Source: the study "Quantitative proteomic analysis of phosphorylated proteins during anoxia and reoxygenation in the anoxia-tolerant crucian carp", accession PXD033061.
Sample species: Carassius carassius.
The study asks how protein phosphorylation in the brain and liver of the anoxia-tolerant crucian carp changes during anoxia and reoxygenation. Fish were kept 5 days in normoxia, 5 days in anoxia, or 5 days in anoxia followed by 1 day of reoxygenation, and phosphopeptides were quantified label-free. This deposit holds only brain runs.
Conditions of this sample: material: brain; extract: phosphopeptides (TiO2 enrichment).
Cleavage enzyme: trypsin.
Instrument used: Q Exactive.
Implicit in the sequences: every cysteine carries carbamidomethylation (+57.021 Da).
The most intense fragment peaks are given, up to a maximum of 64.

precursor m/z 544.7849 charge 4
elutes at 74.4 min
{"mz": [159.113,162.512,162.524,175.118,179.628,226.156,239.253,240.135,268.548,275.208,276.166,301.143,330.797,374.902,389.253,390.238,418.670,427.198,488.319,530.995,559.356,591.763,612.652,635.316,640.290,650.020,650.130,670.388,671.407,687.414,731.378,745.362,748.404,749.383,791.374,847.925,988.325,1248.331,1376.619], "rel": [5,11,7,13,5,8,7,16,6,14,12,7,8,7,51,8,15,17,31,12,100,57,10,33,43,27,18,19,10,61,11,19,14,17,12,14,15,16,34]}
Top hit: NCDVHKLEEGPPLQAVLTR (confident)
Mods: only the fixed ones
Molecular formula: C93H154N28O30S
Theoretical neutral mass: 2175.1106 Da
Mass error: -0.1 ppm
Intensity explained: 58%
Backbone bonds with an ion: 9 of 18
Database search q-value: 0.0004
Protein: Pyruvate dehydrogenase E1 component subunit alpha (LOC113048780, A0A6P6K2V7)
Precursor neutral mass: 2175.110 Da
Residues the ladder does not order: N1-G10
Peak labels:
ion	m/z
y5	559.356
y6	687.414
b10^2	591.763
y3	389.253
b11^2	640.290
b12	1376.619
y4	488.319
y6-17	670.388
b13^2	745.362
b11^3	427.198
y1	175.118
y2	276.166